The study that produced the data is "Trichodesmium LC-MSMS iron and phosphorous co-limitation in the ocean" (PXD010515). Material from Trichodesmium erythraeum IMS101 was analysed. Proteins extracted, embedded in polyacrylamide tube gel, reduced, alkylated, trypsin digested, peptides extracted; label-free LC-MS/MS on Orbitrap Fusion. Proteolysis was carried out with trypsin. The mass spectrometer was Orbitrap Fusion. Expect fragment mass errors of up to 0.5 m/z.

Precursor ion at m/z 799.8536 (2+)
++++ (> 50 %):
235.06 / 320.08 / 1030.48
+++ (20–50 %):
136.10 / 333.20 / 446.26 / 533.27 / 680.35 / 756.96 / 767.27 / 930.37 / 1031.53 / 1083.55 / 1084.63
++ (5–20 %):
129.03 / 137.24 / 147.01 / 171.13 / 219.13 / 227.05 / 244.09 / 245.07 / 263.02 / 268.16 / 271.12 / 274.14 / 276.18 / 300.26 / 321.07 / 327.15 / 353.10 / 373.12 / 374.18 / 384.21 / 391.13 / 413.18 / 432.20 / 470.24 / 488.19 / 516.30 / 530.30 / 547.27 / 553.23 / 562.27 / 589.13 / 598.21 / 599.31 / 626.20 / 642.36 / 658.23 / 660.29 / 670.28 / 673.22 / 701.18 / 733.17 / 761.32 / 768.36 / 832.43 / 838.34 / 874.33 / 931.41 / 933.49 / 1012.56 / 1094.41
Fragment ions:
y1	147.01
y2	276.18
y3	333.20
y4	446.26
y5	533.27
y6	680.35
y7	767.27
y7++	384.21
y8	930.37
y9++	547.27
b2	263.02
b3	391.13
b6	832.43
y5-NH3	516.30
b3-H2O	373.12
b4-H2O	488.19
a2	235.06
immonium Y	136.10
y7 isotope	768.36
y8 isotope	931.41
Best hit: DFQDYYSFSLGEK
Assignment confidence: high, 99%
Modifications: none | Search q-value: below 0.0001 | Source protein: Peptidase-like (Tery_2814, Q110T4) | Location: 517-529 | Species: Trichodesmium erythraeum | Precursor neutral mass: 1597.693 Da